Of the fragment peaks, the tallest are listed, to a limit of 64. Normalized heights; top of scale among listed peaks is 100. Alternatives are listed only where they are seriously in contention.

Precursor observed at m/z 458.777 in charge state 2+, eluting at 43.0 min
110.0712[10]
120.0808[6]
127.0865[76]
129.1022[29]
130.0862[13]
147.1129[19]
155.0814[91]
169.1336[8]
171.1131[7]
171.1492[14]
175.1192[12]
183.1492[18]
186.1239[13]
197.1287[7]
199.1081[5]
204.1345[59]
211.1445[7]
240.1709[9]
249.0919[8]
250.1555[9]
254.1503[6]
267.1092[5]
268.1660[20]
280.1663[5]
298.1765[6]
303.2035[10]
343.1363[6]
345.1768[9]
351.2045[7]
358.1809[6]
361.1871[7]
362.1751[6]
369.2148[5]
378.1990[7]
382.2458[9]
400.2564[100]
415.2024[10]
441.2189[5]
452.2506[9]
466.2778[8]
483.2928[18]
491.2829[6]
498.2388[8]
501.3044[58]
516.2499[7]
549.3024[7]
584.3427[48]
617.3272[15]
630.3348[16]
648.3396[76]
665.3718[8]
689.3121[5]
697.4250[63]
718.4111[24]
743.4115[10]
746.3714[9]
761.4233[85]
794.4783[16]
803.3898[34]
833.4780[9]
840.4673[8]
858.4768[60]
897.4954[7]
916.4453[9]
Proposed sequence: VVGAVLSSGK
How sure: 90%
Modified residues: none
Chemical formula: C40H73N11O13
Matched intensity: 14%
Backbone bonds with an ion: 5 of 9
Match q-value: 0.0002
Precursor neutral mass: 915.539 Da
Residues whose order the peaks leave open: G3-V5
Fragment assignments: 129.1022: y1-H2O, 130.0862: y1-NH3, 147.1129: y1, 171.1492: a2, 186.1239: y2-H2O, 204.1345: y2, 378.1990: y4, 491.2829: y5, 718.4111: y8
Probably mixed in: GPLM[+15.9949]TPVGK (2+), giving 155.0814: b2, 268.1660: b3, 303.2035: y3, 400.2564: y4, 415.2024: b4, 501.3044: y5, 516.2499: b5, 648.3396: y6, 761.4233: y7, 858.4768: y8

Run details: Sample conditions: organism: Cuerna striata; material: spermatostyles (pooled from several males); extract: SDS-PAGE gel slice, in-gel tryptic digest; fraction: gel slice 3. Proteins were digested with trypsin. Instrument for these spectra: Orbitrap Fusion Lumos.